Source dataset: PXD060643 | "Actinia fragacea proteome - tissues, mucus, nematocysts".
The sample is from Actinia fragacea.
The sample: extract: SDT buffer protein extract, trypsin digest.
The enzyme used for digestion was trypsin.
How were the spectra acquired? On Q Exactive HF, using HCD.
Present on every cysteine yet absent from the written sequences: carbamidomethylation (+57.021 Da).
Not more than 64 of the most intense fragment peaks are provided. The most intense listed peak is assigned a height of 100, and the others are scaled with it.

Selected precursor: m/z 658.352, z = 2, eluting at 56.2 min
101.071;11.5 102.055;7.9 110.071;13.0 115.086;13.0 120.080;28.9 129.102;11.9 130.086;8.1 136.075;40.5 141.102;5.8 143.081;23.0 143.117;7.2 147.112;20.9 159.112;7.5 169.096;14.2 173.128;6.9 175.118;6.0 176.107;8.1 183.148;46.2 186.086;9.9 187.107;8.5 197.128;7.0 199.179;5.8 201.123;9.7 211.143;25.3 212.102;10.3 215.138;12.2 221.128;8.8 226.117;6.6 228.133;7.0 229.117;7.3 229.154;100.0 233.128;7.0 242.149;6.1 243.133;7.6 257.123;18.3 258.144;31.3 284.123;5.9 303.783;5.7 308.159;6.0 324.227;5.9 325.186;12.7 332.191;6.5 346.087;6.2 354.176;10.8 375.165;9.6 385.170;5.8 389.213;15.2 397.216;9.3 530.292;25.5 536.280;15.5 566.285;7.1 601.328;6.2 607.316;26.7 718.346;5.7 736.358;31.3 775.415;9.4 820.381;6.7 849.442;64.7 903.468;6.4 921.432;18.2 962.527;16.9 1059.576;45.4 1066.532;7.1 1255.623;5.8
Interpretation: AANPILEAFGNAK (0.99)
Modified residues: none
Calculated monoisotopic mass: 1314.6932 Da
Matched intensity: 44%
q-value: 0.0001
Termini: one end was not made by the enzyme
Peak assignments:
- y8, 849.44
- y10, 1059.58
- y7, 736.36
- Imm-F, 120.08
- y6, 607.32
- y10(2+), 530.29
- b2, 143.08
- y1, 147.11
- b3, 257.12
- y9, 962.53
- y5, 536.28
- y4, 389.21
- a2, 115.09
- internal-NPI, 325.19
- y1-18, 129.10
- b4, 354.18
- y2-17, 201.12
- y1-17, 130.09
- Imm-E, 102.06
- y3, 332.19
- internal-PIL, 324.23
- y7-18, 718.35